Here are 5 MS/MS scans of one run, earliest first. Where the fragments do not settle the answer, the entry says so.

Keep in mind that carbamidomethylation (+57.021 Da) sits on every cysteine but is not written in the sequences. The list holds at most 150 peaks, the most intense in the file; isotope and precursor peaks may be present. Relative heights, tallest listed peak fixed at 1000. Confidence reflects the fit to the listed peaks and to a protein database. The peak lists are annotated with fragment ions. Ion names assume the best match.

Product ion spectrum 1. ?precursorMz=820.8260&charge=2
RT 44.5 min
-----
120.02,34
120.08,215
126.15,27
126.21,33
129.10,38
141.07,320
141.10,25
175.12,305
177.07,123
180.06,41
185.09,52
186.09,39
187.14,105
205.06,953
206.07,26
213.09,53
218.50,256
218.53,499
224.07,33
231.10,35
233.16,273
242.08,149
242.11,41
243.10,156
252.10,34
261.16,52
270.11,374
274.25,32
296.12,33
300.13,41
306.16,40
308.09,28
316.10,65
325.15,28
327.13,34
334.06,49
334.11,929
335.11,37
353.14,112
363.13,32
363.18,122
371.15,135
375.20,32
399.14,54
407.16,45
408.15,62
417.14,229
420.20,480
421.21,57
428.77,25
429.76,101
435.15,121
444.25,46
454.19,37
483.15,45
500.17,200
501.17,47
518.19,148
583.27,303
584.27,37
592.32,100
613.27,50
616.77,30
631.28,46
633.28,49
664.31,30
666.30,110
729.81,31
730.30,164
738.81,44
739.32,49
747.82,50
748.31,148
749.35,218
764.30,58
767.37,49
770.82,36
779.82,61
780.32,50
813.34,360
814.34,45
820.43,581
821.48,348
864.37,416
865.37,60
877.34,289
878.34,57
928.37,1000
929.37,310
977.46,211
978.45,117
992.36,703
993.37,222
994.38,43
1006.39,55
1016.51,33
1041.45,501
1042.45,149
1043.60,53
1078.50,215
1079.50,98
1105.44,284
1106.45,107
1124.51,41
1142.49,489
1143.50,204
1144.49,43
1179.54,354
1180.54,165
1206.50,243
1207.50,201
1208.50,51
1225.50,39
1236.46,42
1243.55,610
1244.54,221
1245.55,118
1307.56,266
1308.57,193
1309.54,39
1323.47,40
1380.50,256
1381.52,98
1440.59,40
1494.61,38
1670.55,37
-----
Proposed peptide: no confident match

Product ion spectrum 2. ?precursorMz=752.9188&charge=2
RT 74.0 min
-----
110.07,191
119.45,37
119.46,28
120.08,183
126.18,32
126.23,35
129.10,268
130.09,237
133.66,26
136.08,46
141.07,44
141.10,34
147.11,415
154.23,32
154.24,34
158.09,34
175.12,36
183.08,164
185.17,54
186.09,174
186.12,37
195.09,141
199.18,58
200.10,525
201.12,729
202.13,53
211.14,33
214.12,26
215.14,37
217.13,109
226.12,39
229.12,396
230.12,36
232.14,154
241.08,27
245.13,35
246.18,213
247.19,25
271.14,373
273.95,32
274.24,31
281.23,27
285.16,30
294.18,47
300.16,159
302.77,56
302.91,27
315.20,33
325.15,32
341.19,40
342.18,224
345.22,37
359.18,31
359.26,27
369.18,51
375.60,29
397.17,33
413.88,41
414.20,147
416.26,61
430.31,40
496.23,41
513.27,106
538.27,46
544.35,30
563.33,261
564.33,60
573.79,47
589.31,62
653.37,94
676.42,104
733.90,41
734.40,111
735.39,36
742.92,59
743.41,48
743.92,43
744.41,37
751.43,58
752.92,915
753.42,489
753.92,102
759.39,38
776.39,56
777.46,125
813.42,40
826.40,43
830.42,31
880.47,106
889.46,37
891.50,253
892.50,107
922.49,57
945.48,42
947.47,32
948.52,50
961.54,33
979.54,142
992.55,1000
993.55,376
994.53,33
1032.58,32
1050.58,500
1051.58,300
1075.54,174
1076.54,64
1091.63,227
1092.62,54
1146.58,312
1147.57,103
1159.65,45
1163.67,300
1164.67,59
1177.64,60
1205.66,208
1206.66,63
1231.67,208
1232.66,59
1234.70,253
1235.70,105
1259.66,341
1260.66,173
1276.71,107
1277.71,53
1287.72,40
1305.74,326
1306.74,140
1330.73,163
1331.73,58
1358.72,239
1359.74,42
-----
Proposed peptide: unknown

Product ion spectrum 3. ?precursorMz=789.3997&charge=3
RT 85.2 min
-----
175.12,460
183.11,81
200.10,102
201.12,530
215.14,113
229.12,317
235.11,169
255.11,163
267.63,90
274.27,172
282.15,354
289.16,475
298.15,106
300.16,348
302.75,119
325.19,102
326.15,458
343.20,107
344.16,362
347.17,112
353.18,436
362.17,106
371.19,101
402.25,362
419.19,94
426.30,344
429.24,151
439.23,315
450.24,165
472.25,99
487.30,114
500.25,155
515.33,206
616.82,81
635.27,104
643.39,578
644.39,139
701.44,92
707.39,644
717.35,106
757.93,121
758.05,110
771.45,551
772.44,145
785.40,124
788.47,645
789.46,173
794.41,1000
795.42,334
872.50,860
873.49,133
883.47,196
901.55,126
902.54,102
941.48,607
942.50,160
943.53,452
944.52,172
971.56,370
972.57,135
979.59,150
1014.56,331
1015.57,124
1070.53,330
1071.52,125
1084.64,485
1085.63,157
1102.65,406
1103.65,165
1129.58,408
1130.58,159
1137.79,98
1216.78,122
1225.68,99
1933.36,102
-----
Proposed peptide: no confident match

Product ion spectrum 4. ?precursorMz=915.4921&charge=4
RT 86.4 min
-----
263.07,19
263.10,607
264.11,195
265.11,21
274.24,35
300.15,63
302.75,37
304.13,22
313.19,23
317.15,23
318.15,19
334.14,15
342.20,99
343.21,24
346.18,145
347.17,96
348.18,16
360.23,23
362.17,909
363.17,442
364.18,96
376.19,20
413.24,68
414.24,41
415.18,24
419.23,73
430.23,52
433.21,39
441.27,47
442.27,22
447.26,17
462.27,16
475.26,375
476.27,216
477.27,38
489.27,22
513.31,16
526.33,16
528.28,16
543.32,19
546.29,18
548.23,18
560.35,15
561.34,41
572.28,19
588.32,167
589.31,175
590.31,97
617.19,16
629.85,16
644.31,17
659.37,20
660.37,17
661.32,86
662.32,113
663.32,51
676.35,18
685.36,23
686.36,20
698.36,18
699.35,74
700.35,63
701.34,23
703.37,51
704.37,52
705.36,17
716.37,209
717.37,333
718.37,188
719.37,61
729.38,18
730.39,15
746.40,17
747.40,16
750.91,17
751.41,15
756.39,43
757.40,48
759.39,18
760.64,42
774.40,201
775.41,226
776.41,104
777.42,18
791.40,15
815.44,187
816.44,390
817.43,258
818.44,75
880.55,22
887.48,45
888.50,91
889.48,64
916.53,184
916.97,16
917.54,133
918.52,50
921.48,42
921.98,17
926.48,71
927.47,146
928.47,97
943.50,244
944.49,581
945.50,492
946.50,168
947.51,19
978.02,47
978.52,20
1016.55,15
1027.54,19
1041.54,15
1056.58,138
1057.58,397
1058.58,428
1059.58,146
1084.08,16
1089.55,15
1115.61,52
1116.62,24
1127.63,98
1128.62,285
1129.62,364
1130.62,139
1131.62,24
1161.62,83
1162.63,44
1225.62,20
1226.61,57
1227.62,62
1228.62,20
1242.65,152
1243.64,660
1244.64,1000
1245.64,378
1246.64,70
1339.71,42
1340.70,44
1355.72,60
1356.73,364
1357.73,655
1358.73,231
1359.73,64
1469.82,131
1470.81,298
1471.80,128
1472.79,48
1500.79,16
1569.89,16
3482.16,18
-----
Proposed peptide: no peptide assigned
Seems to contain ions of: DFVLLDAIQVQLENGR, 2+, precursor 915.49. Ions: b2 263.10, y3 346.18, b3 362.17, b4 475.26, y6 716.37, b7 774.40, y7 815.44, y8 943.50, y9 1056.58, y11 1242.65, y12 1355.72

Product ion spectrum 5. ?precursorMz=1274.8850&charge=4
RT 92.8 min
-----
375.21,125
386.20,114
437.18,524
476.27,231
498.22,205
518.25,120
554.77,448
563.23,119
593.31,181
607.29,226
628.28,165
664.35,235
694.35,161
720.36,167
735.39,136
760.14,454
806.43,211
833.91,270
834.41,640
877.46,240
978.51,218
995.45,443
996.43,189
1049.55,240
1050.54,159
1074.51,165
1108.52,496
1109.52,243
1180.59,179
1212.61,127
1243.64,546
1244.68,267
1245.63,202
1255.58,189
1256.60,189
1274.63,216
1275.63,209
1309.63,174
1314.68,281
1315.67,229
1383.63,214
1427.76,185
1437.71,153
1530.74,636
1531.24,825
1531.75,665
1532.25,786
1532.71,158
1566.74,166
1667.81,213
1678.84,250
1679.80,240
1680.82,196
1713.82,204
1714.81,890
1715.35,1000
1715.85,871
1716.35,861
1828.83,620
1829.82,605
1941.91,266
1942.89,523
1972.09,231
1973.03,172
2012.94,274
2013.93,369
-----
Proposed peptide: unknown

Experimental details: In terms of species, the sample is from Drosophila melanogaster. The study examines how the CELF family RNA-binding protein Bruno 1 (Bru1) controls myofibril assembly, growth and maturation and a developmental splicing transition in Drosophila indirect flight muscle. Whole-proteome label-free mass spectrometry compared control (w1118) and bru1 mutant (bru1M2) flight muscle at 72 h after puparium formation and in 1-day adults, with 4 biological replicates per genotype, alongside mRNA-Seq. Experimental condition: material: flight muscle. The digesting enzyme was trypsin. The peptide ions were fragmented by HCD; the mass spectrometer was Q Exactive HF.